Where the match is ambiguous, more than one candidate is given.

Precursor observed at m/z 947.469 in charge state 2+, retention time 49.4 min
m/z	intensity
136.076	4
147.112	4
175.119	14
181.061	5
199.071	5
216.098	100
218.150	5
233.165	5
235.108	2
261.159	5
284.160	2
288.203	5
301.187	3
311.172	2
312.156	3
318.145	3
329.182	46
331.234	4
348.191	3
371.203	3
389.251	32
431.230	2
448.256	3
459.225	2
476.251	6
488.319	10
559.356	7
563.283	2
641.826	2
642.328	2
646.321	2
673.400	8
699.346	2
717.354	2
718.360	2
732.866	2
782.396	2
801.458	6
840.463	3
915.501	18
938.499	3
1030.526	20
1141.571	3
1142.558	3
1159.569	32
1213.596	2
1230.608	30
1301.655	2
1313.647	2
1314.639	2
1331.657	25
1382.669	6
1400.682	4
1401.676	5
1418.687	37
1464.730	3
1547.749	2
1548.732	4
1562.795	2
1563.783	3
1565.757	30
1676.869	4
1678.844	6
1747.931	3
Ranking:
1) SQIFSTAEDNQNAVTIR (0.99)
Explained intensity: 86%
Bonds covered: 15 of 16
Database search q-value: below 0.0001
Species: Paracoccus denitrificans
Neutral mass: 1892.923 Da
Explained peaks:
* 216.10 = b2
* 329.18 = b3
* 1418.69 = y13
* 1159.57 = y10
* 389.25 = y3
* 1230.61 = y11
* 1565.76 = y14
* 1331.66 = y12
* 1030.53 = y9
* 915.50 = y8
* 175.12 = y1
* 488.32 = y4
* 673.40 = y6
* 559.36 = y5
* 476.25 = b4
* 1678.84 = y15
* 801.46 = y7
* 199.07 = b2-NH3
* 233.17 = int. IF-CO
* 288.20 = y2
* 261.16 = int. IF
* 1401.68 = y13-H2O iso1
* 1548.73 = y14-NH3
* 1400.68 = y13-H2O
* 348.19 = int. IFS
* 301.19 = a3
* 312.16 = b3-NH3
* 448.26 = a4
* 1314.64 = y12-NH3
* 1547.75 = y14-H2O
* 717.35 = b7-H2O
* 563.28 = b5
* 235.11 = int. FS
* 1313.65 = y12-H2O
* 646.32 = b6-H2O
* 311.17 = b3-H2O
* 459.23 = b4-NH3

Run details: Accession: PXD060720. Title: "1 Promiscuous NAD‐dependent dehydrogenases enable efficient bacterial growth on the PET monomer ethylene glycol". Derived from Paracoccus denitrificans SD1. The sample: material: cells. Enzyme: trypsin. Peptides were fragmented with HCD and the spectra were recorded on Orbitrap Exploris 480.